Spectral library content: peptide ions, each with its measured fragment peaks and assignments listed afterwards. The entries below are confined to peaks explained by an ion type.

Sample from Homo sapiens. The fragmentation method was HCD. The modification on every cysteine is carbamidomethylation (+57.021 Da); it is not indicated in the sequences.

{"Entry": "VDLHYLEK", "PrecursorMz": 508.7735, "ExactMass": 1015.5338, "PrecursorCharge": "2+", "mz": [110.071, 129.102, 130.086, 136.075, 147.112, 187.107, 215.102, 258.143, 276.154, 345.183, 366.178, 389.238, 401.725, 414.212, 437.248, 459.239, 465.246, 529.239, 543.256, 552.299, 600.307, 628.305, 689.360, 741.390, 802.444, 870.428, 917.466], "rel_int": [3938, 7438, 6438, 1923, 10000, 2808, 4680, 5136, 5278, 7325, 2957, 5047, 7834, 2960, 1959, 8154, 3243, 2121, 1941, 9876, 1646, 3867, 9491, 2620, 6497, 2046, 8604], "annotation": ["imm H", "y1-18", "y1-17", "imm Y", "y1", "a2", "b2", "y2-18", "y2", "y5^2", "internal DLH", "y3", "y6^2", "internal LHY", "a4", "y7^2", "b4", "internal DLHY", "internal HYLE", "y4", "a5", "b5", "y5", "b6", "y6", "b7", "y7"]}
ID confidence: 99%

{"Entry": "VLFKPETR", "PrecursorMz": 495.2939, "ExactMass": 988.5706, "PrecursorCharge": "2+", "mz": [120.081, 175.120, 185.165, 213.160, 227.103, 233.166, 251.635, 259.142, 261.161, 276.169, 307.169, 315.683, 328.152, 360.228, 389.217, 405.210, 445.759, 484.253, 485.237, 502.263, 613.332, 630.359, 714.420, 760.401, 777.427, 890.512], "rel_int": [989, 461, 3879, 2617, 182, 398, 224, 282, 166, 5093, 249, 1077, 129, 219, 1654, 182, 1823, 123, 629, 10000, 145, 2590, 248, 265, 6313, 497], "annotation": ["imm F", "y1", "a2", "b2", "internal PE", "internal LF-28", "y4^2", "y2-17", "internal LF", "y2", "y5-17^2", "y5^2", "internal PET", "b3", "y6^2", "y3", "y7^2", "y4-18", "y4-17", "y4", "y5-17", "y5", "b6", "y6-17", "y6", "y7"]}
ID confidence: 99%

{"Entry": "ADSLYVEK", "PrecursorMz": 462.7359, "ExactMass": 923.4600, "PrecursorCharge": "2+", "mz": [129.102, 130.086, 136.076, 147.113, 159.076, 169.061, 173.129, 183.113, 187.071, 201.123, 203.066, 229.119, 235.144, 256.092, 258.145, 263.140, 274.103, 276.155, 298.140, 316.150, 346.177, 364.187, 369.177, 375.224, 392.182, 479.214, 538.287, 651.372, 720.391, 738.404, 835.421, 853.430], "rel_int": [2979, 1788, 3222, 2996, 4593, 490, 2766, 536, 5475, 1734, 594, 724, 3160, 2353, 6597, 2157, 1529, 5571, 1320, 672, 1033, 4008, 529, 4929, 1080, 517, 10000, 2109, 403, 6851, 1160, 1584], "annotation": ["y1-18", "y1-17", "imm Y", "y1", "a2", "b2-18", "internal SL-28", "internal SL-18", "b2", "internal SL", "internal DS", "internal VE", "internal YV-28", "b3-18", "y2-18", "internal YV", "b3", "y2", "internal DSL-18", "internal DSL", "internal SLY-18", "internal SLY", "b4-18", "y3", "internal YVE", "internal DSLY", "y4", "y5", "y6-18", "y6", "y7-18", "y7"]}
ID confidence: 99%

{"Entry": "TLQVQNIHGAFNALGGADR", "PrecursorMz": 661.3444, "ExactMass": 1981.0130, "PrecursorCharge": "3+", "mz": [110.071, 120.081, 129.066, 175.118, 187.144, 200.139, 215.138, 228.134, 243.109, 342.176, 343.195, 470.235, 475.226, 588.308, 593.288, 659.347, 761.877, 762.377, 770.881, 773.387, 820.412, 820.918, 875.445, 875.933, 884.445, 884.948, 1048.526, 1185.578], "rel_int": [363, 213, 216, 1366, 10000, 303, 2482, 471, 455, 406, 1357, 354, 4026, 1760, 2372, 611, 391, 2173, 1401, 417, 2111, 2566, 1531, 4255, 1245, 1770, 3364, 2361], "annotation": ["imm H", "imm F", "internal GA", "y1", "a2", "internal QV-28", "b2", "internal QV", "internal QN", "internal VQN", "b3", "internal QVQN", "y5", "y6", "y12^2", "y7", "y15-18^2", "y15-17^2", "y15^2", "y8", "y16^2", "y16^2+i", "y17-18^2", "y17-17^2", "y17^2", "y17^2+i", "y11", "y12"]}
ID confidence: 99%